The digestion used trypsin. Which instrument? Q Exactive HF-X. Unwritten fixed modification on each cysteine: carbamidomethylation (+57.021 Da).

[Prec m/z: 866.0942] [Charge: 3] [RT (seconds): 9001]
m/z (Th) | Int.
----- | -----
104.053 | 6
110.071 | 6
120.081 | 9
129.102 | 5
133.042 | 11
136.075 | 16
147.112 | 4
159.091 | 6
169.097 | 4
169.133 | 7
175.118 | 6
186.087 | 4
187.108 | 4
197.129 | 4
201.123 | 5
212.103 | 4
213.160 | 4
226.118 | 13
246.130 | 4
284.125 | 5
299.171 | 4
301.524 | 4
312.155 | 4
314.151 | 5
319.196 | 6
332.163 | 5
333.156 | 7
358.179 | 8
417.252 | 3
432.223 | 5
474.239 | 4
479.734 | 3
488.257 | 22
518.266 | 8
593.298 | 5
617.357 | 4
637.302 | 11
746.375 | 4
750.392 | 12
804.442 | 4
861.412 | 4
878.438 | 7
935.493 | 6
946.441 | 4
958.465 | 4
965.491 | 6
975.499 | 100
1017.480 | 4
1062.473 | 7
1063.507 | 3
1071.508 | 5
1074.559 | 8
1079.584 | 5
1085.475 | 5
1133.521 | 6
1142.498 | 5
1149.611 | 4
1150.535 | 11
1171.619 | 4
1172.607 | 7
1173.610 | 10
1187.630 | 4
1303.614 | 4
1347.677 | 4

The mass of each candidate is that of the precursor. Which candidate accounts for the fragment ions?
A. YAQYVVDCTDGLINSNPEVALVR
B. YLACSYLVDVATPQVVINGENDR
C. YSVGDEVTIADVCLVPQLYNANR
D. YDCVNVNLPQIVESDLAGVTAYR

C; YSVGDEVTIADVCLVPQLYNANR. Matched ions (b and y): 1 for A, 1 for B, 12 for C and 3 for D.

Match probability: 0.99
Peak labels:
y8	975.499
y8^2	488.257
imm Y	136.075
internal PQ	226.118
y6	750.392
b11	1150.535
y5	637.302
imm C(cam)	133.042
y21^2	1173.610
y9	1074.559
internal VP-CO	169.133
y7	878.438
y1	175.118
internal VT	201.123
b3-H2O	332.163
y7-NH3	861.412
y4	474.239
b9-H2O	946.441
y11	1347.677
internal SV-H2O	169.097
b10-H2O	1017.480
internal LV	213.160
internal NA	186.087
y10	1187.630
internal VP	197.129
y8-NH3	958.465
internal SV	187.108
y8-NH3^2	479.734